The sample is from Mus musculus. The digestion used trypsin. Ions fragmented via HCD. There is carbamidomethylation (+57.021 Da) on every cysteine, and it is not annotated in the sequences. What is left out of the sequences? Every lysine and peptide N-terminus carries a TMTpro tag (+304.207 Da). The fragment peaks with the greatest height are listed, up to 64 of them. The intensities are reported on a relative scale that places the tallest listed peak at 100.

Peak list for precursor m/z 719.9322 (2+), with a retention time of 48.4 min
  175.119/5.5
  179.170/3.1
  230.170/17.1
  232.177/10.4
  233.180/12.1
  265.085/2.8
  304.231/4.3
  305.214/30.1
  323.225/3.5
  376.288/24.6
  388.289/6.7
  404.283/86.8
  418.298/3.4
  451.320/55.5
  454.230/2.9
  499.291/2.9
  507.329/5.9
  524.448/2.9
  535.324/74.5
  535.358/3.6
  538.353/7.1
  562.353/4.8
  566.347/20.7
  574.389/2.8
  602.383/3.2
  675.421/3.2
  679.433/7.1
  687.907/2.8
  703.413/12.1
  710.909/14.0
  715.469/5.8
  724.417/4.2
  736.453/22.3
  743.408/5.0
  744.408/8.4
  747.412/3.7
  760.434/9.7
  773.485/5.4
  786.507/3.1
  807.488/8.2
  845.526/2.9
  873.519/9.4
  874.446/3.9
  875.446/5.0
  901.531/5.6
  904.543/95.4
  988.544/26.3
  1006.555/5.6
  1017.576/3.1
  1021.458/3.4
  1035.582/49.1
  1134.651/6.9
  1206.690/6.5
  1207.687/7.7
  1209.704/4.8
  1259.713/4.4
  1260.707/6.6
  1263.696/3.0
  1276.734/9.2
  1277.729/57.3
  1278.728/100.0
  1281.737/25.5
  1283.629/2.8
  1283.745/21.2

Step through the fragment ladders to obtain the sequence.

Precursor m/z 719.9322, charge 2+, neutral mass 1437.850 Da.

Here is the y series, read from the C-terminus and starting from water plus a proton (19.018):
y1 451.320: +432.302 = K(+304.21)
y2 566.347: +115.027 = D
y3 679.433: +113.086 = L/I
y4 736.453: +57.020 = G
y5 807.488: +71.035 = A
y6 904.543: +97.055 = P
y7 1035.582: +131.039 = M
Intact peptide (MH+) less the final y ion: 403.28 = V with the terminal +304.21

b ions in order from the N-terminus, measured from a proton (1.007):
b1 404.283: +403.276 = V with the terminal +304.21
b2 535.324: +131.041 = M
b4 703.413: +168.089 = tentatively A + P, order unknown
b5 760.434: +57.021 = G
b6 873.519: +113.085 = L/I
b7 988.544: +115.025 = D
Spacing between the final b ion and MH+ minus water: 432.30 = K(+304.21)

matched_peptide = VMPAGIDK; calculated_mass = 1437.851 Da. The steps do not tell L from I, so the letters chosen there are not shown by the ladders.

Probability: 0.99
Peak identities:
| m/z | ion |
|---|---|
| 451.320 | y1 |
| 566.347 | y2 |
| 679.433 | y3 |
| 736.453 | y4 |
| 807.488 | y5 |
| 904.543 | y6 |
| 1035.582 | y7 |
| 404.283 | b1 |
| 535.324 | b2 |
| 703.413 | b4 |
| 760.434 | b5 |
| 873.519 | b6 |
| 988.544 | b7 |
| 1017.576 | y7-H2O |
| 376.288 | a1 |
| 507.329 | a2 |
| 675.421 | a4 |
| 845.526 | a6 |
| 454.230 | int PAGID |
| 305.214 | tag ion |